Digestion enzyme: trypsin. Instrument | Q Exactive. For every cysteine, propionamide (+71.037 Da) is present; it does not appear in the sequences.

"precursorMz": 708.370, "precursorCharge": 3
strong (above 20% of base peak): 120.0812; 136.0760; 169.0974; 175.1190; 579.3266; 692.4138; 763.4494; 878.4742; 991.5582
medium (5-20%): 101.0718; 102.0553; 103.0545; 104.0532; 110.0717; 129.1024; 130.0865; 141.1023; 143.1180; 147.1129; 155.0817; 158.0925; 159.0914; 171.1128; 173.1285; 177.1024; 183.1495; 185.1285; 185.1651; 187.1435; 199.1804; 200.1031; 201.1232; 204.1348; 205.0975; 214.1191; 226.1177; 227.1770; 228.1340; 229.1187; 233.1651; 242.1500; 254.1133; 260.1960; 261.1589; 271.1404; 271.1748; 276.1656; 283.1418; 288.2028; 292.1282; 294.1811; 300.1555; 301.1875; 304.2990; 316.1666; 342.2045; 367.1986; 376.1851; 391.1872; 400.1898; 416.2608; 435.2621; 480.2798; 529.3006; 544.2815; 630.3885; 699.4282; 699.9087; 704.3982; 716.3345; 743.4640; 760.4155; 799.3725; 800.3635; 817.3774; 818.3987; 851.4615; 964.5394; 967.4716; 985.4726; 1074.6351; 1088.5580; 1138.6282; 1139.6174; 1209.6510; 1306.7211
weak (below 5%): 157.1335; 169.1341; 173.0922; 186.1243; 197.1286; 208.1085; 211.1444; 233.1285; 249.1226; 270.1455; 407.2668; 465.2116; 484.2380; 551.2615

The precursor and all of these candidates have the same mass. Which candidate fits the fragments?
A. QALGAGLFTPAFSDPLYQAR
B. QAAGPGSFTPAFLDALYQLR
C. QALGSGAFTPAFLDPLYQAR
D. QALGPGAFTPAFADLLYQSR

B fits best. The number of matched b and y ions is 2 for A, 16 for B, 2 for C and 2 for D.

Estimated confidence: 0.99
Ion assignments:
immonium F	120.0812
y7	878.4742
y4	579.3266
y1	175.1190
y6	763.4494
immonium Y	136.0760
internal-PA	169.0974
y5	692.4138
y8	991.5582
y11	1306.7211
y9	1138.6282
internal-PA-CO	141.1023
b9-H2O	799.3725
b9	817.3774
a1	101.0718
internal-PAF	316.1666
internal-LDA	300.1555
internal-LD	229.1187
y2	288.2028
internal-FL-CO	233.1651
b9-NH3	800.3635
internal-LD-CO	201.1232
y3	416.2608
internal-FL	261.1589
internal-AL	185.1285
b11	985.4726
b2	200.1031
b8	716.3345
internal-GP	155.0817
internal-FLD	376.1851
internal-YQ	292.1282
y10	1209.6510
b3-NH3	254.1133
b11-H2O	967.4716
y1-NH3	158.0925
y2-NH3	271.1748
internal-AGP	226.1177
internal-QL	242.1500
b3	271.1404
internal-AGPG	283.1418
internal-AL-CO	157.1335
internal-TPA	270.1455
b7-H2O	551.2615
b6-NH3	465.2116
internal-FT	249.1226